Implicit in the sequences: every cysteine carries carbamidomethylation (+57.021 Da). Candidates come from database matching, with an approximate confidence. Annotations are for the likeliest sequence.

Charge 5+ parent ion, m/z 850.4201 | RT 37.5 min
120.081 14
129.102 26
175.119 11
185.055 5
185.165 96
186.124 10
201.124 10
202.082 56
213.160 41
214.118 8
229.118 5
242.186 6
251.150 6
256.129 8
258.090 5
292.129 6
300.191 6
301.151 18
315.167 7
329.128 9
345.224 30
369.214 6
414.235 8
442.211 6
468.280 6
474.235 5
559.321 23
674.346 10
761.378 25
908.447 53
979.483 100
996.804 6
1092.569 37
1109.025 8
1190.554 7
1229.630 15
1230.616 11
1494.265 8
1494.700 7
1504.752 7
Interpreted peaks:
175.119 y(1)
345.224 y(3)
559.321 y(5)
674.346 y(6)
761.378 y(7)
908.447 y(8)
979.483 y(9)
1092.569 y(10)
1229.630 y(11)
1504.752 y(13)
1109.025 y(19)++
213.160 b(2)
300.191 b(3)
414.235 b(4)
185.165 a(2)
186.124 internal NV-CO
201.124 internal LS
202.082 internal SN
214.118 internal NV
229.118 internal VE
242.186 internal LK
251.150 internal HL
258.090 internal PC
292.129 internal SGF
301.151 internal SNV
315.167 internal LSN
329.128 internal PCA
442.211 internal PCAL
120.081 F immonium
Putative peptide: VLSNVESGFSLKPCALSEIGCHMNIFQHLAFSDVDVAR
Reliability: 0.90
Explained intensity: 87%
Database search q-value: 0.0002
Organism: Homo sapiens
Measured neutral mass: 4247.064 Da
Order not fixed by the main ion series: V1-L2, V5-I19, G20-I25, F26-Q27, V34-D35, V36-A37

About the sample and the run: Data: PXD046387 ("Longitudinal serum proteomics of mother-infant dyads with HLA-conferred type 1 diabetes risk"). Sample origin: Homo sapiens. The sample: material: serum; clinical group: HLA-conferred type 1 diabetes risk; time: time of delivery. Enzyme: trypsin. Spectra were recorded on Q Exactive HF using HCD fragmentation.